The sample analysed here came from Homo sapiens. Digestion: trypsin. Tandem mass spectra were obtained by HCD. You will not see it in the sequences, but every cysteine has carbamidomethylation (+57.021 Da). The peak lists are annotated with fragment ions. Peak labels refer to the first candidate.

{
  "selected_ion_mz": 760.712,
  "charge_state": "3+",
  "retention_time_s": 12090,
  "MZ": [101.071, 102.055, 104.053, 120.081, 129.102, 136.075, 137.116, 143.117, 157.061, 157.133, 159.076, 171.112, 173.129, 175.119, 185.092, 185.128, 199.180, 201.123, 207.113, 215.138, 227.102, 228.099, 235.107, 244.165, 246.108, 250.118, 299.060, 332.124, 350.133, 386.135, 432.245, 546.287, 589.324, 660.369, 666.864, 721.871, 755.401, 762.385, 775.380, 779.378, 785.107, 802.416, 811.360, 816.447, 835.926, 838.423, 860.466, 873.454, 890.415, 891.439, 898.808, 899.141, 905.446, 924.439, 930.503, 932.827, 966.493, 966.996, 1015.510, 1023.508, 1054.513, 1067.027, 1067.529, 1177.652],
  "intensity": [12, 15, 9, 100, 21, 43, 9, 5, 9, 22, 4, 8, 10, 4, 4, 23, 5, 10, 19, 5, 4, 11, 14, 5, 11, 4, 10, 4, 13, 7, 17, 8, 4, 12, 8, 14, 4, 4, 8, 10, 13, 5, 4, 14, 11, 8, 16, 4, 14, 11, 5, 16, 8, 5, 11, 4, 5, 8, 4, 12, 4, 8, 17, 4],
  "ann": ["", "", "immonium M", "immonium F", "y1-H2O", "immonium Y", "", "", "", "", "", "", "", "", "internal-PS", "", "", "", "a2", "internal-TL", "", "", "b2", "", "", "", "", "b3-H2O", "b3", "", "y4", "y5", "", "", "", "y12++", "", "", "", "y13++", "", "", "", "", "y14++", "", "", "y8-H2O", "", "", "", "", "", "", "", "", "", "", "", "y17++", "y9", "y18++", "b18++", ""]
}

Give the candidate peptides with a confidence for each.
#1 FSDFLLDPYKYMTLNPSTK | confident, 99%

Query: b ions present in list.
b2, b3 and b18.

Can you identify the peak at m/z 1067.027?
At m/z 1067.027 the ion is y18++, which denotes the last 18 residues (SDFLLDPYKYMTLNPSTK), charge 2+.

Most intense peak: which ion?
The ion immonium F gives the peak at m/z 120.081; it corresponds to the immonium ion of phenylalanine.